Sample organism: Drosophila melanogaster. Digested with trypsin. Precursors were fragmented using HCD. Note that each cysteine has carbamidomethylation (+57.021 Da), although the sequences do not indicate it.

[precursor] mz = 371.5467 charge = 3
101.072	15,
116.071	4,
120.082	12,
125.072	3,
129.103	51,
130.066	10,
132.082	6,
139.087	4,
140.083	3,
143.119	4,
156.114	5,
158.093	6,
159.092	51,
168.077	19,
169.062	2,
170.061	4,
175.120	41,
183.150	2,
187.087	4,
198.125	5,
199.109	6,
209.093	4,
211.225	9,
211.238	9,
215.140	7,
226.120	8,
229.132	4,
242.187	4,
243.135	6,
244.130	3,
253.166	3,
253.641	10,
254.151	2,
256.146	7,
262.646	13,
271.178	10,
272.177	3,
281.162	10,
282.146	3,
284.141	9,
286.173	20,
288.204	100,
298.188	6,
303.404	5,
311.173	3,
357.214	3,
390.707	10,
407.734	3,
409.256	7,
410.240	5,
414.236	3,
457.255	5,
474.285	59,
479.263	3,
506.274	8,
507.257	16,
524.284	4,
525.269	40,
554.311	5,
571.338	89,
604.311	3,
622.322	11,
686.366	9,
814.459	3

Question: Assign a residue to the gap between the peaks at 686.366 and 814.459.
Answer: The gap is 128.093, which matches lysine (K), residue mass 128.095.

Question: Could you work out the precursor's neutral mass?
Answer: 1111.618 Da, which is the difference m/z − 1.00728 multiplied by 3.

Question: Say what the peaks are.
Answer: 175.12 = y1, 288.20 = y2, 474.29 = y3, 571.34 = y4, 286.17 = y4++, 686.37 = y5, 814.46 = y6, 407.73 = y6++, 457.26 = y3-NH3, 229.13 = y3-NH3++, 554.31 = y4-NH3, 168.08 = b2-H2O, 169.06 = b2-NH3, 281.16 = b3-H2O, 282.15 = b3-NH3, 409.26 = b4-H2O, 410.24 = b4-NH3, 524.28 = b5-H2O, 525.27 = b5-NH3, 262.65 = b5-H2O++, 622.32 = b6-NH3, 311.17 = b6-H2O++, 101.07 = a1, 158.09 = a2, 271.18 = a3, 242.19 = int(LK), 244.13 = int(KD), 256.15 = int(PW-CO), 284.14 = int(PW), 357.21 = int(LKD), 414.24 = int(GLKD), 159.09 = imm. W

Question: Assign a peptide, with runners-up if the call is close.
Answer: QGLKDPWLR
Probability: 99%
Lower-ranked matches: -

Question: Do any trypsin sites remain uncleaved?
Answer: Yes, 1; the enzyme did not cut after K4.